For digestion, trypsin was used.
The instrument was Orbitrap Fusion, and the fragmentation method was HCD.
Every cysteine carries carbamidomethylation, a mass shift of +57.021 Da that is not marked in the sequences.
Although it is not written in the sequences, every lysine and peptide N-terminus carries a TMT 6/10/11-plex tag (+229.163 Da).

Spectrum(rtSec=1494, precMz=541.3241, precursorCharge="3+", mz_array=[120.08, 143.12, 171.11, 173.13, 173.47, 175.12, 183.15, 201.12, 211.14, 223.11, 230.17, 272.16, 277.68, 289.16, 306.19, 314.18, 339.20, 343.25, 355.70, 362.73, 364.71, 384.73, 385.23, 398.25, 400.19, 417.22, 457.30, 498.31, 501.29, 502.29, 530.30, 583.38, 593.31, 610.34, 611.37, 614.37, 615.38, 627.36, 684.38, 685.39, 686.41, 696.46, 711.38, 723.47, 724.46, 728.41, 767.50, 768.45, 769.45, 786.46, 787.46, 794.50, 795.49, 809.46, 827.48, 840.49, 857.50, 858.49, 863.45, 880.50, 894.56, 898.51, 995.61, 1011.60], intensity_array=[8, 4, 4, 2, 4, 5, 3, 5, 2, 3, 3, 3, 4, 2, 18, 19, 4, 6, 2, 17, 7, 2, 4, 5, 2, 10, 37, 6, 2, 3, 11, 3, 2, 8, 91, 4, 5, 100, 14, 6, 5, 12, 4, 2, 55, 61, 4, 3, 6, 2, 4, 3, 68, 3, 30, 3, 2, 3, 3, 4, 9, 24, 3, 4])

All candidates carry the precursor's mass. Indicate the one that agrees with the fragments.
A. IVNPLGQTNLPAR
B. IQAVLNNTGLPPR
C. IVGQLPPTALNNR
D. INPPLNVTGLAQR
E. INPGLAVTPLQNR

Answer E: INPGLAVTPLQNR. b and y ions matched to peaks: 2 for A, 2 for B, 3 for C, 4 for D and 18 for E.

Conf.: very high
Fragment annotation:
627.36 → y5
611.37 → b4
795.49 → b6
728.41 → y6
724.46 → b5
457.30 → b2
827.48 → y7
898.51 → y8
314.18 → y5^2+
696.46 → a5
530.30 → y4
417.22 → y3
894.56 → b7
610.34 → y5-NH3
364.71 → y6^2+
343.25 → b1
201.12 → internal VT
175.12 → y1
767.50 → a6
171.11 → internal GL
711.38 → y6-NH3
339.20 → internal PLQ
880.50 → y8-H2O
143.12 → internal GL-CO
1011.60 → y9
272.16 → internal AVT
230.17 → whole tag
809.46 → y7-H2O
995.61 → b8
183.15 → internal PL-CO
583.38 → a4
173.13 → internal VT-CO
289.16 → y2
400.19 → y3-NH3
355.70 → y6-H2O^2+
211.14 → internal PL